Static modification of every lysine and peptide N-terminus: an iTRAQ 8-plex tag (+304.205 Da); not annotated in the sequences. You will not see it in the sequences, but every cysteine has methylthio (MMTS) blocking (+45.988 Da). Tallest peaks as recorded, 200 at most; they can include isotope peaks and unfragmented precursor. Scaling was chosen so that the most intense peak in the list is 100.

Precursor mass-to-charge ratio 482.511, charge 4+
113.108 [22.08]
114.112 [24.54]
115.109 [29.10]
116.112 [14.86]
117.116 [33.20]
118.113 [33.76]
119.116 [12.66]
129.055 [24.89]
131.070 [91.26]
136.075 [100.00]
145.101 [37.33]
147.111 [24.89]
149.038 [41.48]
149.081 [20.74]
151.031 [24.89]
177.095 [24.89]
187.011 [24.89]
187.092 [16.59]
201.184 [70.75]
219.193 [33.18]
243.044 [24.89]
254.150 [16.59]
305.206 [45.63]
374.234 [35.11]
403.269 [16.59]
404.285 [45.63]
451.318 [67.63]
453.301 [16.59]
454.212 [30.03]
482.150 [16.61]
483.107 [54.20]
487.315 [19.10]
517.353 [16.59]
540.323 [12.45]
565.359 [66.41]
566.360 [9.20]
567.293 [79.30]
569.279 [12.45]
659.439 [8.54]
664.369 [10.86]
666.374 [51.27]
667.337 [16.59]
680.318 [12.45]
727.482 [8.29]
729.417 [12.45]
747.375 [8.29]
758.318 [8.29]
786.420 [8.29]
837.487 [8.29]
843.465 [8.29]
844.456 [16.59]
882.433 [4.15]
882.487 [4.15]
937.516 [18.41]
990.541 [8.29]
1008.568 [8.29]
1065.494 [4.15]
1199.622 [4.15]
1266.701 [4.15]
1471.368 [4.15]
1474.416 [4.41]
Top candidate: CLVLTGFGGYDK
Certainty: confident
Also possible: none
Modifications: only the fixed ones
Calculated mass: 1926.0205 Da
Backbone bonds with an ion: 8 of 11
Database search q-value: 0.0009
From protein: Synaptic vesicle membrane protein VAT-1 homolog (VAT1, Q99536)
Residues: 50-61
Precursor neutral mass: 1926.015 Da
Peak assignments:
113.108 → reporter
114.112 → reporter
115.109 → reporter
116.112 → reporter
117.116 → reporter
118.113 → reporter
119.116 → reporter
136.075 → Imm-Y
451.318 → y1
454.212 → b1
567.293 → b2
666.374 → b3
729.417 → y3
786.420 → y4
843.465 → y5
937.516 → b6
990.541 → y6

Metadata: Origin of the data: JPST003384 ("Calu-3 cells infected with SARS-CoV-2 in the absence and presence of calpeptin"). This one is from Homo sapiens. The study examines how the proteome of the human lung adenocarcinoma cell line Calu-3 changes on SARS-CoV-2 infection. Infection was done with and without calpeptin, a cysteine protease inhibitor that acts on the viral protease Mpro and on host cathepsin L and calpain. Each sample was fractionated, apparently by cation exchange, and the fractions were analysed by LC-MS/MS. Sample details: strain: Calu-3; material: cells. Protease for the digest: trypsin. The peptides were measured on TripleTOF 5600.